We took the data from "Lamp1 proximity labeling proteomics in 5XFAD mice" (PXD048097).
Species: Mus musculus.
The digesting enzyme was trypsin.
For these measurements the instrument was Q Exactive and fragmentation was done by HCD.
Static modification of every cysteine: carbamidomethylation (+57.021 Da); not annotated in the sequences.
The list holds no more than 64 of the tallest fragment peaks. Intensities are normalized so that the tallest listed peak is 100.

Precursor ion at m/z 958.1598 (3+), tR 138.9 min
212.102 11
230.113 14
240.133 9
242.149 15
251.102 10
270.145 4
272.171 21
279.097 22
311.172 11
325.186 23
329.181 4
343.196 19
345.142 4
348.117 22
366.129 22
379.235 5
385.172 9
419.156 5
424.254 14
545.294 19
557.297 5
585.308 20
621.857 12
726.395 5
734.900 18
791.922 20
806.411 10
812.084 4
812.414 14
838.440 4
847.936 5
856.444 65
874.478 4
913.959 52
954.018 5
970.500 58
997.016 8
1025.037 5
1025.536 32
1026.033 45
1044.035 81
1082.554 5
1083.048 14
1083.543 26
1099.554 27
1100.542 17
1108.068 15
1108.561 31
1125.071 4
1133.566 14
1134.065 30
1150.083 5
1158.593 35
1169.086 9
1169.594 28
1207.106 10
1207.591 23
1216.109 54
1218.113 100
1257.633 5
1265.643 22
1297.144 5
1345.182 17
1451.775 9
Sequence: LAGTVDTQFIDENPELFQLRPAQNR
Confidence: confident
Alternatives: nothing close
Modifications: none
Theoretical neutral mass: 2871.4515 Da
Matched intensity: 54%
Backbone bonds with an ion: 13 of 24
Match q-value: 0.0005
Precursor neutral mass: 2871.458 Da
Order taken from the database: L1-G3, P14-E15, L16-R20, P21-R25
Peak labels: [(1044.04, "y17^2"), (856.44, "y14^2"), (970.50, "y16^2"), (1216.11, "y20^2"), (913.96, "y15^2"), (1158.59, "y19^2"), (1108.56, "y18^2+i"), (1099.55, "y18-17^2"), (325.19, "b4-18"), (1207.59, "y20-17^2"), (1265.64, "y21^2"), (791.92, "y13^2"), (585.31, "y5"), (343.20, "b4"), (734.90, "y12^2"), (1108.07, "y18^2"), (242.15, "b3"), (424.25, "b5-18"), (230.11, "internal-TQ"), (621.86, "y10^2"), (212.10, "internal-NP"), (1207.11, "y20-18^2"), (1451.78, "y12-17"), (847.94, "y14-17^2"), (726.40, "y12-17^2"), (1150.08, "y19-17^2"), (557.30, "b6"), (329.18, "internal-AGTV"), (345.14, "internal-DTQ")]